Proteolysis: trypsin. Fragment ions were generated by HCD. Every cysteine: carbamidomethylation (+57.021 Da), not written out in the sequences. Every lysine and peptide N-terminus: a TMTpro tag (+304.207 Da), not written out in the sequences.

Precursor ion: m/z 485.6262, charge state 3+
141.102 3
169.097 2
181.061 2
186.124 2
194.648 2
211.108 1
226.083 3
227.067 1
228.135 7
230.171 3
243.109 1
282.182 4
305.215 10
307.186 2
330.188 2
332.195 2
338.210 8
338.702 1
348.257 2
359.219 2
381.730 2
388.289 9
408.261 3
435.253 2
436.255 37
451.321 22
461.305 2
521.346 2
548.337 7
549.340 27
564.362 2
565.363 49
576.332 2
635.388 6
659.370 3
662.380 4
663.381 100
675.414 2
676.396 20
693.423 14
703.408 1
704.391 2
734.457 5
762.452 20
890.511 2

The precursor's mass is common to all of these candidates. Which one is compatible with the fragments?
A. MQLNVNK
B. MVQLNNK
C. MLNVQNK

MLNVQNK (C). How many b and y ions match? 4 for A, 5 for B and 8 for C.

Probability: 0.99
Peaks accounted for:
* 228.135 = int. LN
* 243.109 = int. QN
* 305.215 = tag ion
* 338.702 = y(3)-NH3^2
* 408.261 = a(1)
* 436.255 = b(1)
* 451.321 = y(1)
* 521.346 = a(2)
* 548.337 = y(2)-NH3
* 549.340 = b(2)
* 565.363 = y(2)
* 635.388 = a(3)
* 663.381 = b(3)
* 675.414 = y(3)-H2O
* 676.396 = y(3)-NH3
* 693.423 = y(3)
* 734.457 = a(4)
* 762.452 = b(4)
* 890.511 = b(5)